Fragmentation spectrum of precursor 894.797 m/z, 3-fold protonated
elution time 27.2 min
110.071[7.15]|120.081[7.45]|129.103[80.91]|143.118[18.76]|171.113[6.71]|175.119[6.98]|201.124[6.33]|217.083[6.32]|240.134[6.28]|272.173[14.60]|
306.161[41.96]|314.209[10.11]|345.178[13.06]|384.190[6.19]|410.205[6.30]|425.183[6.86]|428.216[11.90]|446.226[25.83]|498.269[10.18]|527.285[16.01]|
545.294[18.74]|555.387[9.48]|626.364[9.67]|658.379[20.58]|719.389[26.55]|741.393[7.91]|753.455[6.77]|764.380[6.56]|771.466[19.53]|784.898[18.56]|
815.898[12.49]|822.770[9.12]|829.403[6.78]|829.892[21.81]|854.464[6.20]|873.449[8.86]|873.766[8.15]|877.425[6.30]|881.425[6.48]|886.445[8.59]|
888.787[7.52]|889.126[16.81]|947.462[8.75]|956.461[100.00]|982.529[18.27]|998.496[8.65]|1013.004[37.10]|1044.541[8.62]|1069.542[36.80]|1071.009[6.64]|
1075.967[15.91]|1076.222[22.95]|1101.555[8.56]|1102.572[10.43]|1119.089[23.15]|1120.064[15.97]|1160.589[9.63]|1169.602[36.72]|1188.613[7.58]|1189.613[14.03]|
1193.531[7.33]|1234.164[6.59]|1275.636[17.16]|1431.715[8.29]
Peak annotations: {"y1+ +R": 175.119, "y2+ +M": 306.161, "y6+": 719.389, "y11+": 1188.613, "y12+ +S": 1275.636, "y15++ +HGV": 784.898, "y18++ +PMD": 956.461, "y19++ +I": 1013.004, "y20++ +I": 1069.542, "y21++ +V": 1119.089, "y22++ +T": 1169.602, "y23+++ +K": 822.770, "b2+ +SE": 217.083, "b3+ +K": 345.178, "b4+ +T": 446.226, "b5+ +V": 545.294, "b6+ +I": 658.379, "b7+ +I": 771.466, "y18-H2O++": 947.462, "y22-H2O++": 1160.589, "b4-H2O+": 428.216, "b5-H2O+": 527.285, "b7-H2O+": 753.455, "b9-NH3+": 982.529, "prec-H2O+++": 888.787, "prec-NH3+++": 889.126, "int GI-CO": 143.118, "int GI": 171.113, "int TV": 201.124, "int TVI": 314.209, "H immonium": 110.071}
Plausible peptides: {"SEKTVIIPMDHGVSSGPLDGIKDMR": "50%", "SEKTVIIPMDHGVSSGPLDGLKDMR": "50%"}

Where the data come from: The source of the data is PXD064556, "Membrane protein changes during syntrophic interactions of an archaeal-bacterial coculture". Species listed for the study: Nitratidesulfovibrio vulgaris str. Hildenborough and Methanococcus maripaludis S2. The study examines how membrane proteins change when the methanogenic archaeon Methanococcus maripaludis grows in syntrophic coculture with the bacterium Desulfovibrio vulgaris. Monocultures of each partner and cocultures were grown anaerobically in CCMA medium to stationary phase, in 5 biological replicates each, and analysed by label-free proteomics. Stationary-phase cells pelleted, washed, sonicated in Tris; 100 µg protein reduced, alkylated and trypsin-digested by protein aggregation capture; peptides analysed by EASY nanoLC1000 with Orbitrap Exploris 480 MS/MS, label-free. The digest was prepared with trypsin. The instrument in this experiment was Orbitrap Exploris 480; ions were fragmented by HCD.